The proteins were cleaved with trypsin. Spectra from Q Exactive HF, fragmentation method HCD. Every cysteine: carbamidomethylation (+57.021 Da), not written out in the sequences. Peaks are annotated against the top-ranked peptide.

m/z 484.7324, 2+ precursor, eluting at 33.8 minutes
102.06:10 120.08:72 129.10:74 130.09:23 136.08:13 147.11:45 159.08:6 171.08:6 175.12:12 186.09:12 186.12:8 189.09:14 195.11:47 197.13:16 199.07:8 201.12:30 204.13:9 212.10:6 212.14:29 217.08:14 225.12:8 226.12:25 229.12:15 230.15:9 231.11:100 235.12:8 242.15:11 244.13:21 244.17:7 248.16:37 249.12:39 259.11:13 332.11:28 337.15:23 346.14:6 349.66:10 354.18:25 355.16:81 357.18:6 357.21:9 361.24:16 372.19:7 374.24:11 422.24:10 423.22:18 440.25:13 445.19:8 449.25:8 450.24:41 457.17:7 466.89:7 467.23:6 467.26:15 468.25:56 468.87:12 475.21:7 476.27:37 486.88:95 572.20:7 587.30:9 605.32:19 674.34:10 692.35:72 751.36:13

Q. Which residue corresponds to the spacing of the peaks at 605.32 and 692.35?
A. The step is 87.03; serine (S) has residue mass 87.03 and matches it.

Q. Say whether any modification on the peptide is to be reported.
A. No modification to report.

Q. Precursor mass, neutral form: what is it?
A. 967.450 Da, calculated as (m/z − 1.00728) × 2.

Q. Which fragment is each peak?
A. y1 +K 147.11, y2 +T 248.16, y3 +L 361.24, y4 +D 476.27, y5 +E 605.32, y6 +S 692.35, y1-H2O 129.10, y1-NH3 130.09, y2-H2O 230.15, y5-H2O 587.30, y6-H2O 674.34, b2-H2O 259.11, b3-H2O 346.14, a1 102.06, a2 249.12, SED internal 332.11, SEDL internal 445.19, F immonium 120.08

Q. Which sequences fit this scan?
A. EFSEDLTK [0.99]